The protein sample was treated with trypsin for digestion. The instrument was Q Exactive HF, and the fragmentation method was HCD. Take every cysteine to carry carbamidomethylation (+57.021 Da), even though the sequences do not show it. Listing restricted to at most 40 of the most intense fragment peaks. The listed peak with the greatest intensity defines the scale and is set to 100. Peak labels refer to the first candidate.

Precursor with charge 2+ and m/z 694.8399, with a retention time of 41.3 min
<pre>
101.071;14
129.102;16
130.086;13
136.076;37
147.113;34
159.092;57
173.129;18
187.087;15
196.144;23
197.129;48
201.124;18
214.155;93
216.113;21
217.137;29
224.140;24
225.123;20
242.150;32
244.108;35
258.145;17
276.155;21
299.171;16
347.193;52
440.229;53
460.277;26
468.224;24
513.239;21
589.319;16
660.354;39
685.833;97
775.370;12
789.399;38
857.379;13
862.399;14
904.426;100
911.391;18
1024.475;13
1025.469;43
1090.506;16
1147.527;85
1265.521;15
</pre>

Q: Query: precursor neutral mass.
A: The m/z less the proton mass (1.00728), all multiplied by 2, is 1387.665 Da.

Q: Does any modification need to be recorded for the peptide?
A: No, nothing to report.

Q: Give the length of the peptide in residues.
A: 12 amino acid residues.

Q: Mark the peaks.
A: y1 at 147.113, y2 at 276.155, y3 at 347.193, y4 at 460.277, y5 at 589.319, y6 at 660.354, y7 at 789.399, y8 at 904.426, y9 at 1090.506, y10 at 1147.527, b2 at 242.150, b3 at 299.171, y1-H2O at 129.102, y1-NH3 at 130.086, y2-H2O at 258.145, b2-H2O at 224.140, b2-NH3 at 225.123, b4-NH3 at 468.224, b8-H2O at 911.391, b9-H2O at 1024.475, a1 at 101.071, a2 at 214.155, parent-H2O++ at 685.833, int(GW-CO) at 216.113, int(GW) at 244.108, imm(W) at 159.092

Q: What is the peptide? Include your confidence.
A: QLGWDEAEIAEK
Estimated probability: 0.99

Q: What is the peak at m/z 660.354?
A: m/z 660.354 is assigned as y6, that is, the last 6 residues (AEIAEK), charge 1+.

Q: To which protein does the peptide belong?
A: Diaminopimelate decarboxylase (lysA, Q55484), residues 128 to 139.